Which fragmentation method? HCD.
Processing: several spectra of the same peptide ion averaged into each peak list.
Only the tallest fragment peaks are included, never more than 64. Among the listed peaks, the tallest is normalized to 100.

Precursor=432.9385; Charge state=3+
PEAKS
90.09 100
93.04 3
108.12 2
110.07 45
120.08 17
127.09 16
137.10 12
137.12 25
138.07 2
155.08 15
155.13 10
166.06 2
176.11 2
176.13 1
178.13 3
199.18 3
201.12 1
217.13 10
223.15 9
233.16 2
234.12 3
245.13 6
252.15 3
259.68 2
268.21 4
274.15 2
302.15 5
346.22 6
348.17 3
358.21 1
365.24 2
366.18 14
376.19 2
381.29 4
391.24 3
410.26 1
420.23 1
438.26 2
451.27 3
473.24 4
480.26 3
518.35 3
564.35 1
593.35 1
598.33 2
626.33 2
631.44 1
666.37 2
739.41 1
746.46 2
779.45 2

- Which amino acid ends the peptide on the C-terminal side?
  K, lysine.

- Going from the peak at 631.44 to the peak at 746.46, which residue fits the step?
  gap=115.02; residue=aspartate (D); residue mass=115.03

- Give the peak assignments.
  110.07 = Imm-H | 120.08 = Imm-F | 137.12 = y1-H2O | 155.13 = y1 | 176.13 = b2-H2O | 259.68 = y4(2+) | 268.21 = y2 | 302.15 = internal GPF | 358.21 = internal PFI | 366.18 = internal DLH | 376.19 = internal FID | 381.29 = y3 | 410.26 = a4 | 438.26 = b4 | 473.24 = internal PFID | 518.35 = y4 | 631.44 = y5 | 666.37 = b6 | 746.46 = y6 | 779.45 = b7

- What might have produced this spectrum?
  K(+8.01)GPFIDLHLLK(+8.01)
Match probability: 0.99

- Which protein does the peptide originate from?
  Small ribosomal subunit protein uS19 (rpsS, P0A7U3), residues 7 to 17.

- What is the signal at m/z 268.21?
  At m/z 268.21: y2, corresponding to the last 2 residues (LK), charge 1+.

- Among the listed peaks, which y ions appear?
  y1, y2, y3, y4, y5 and y6.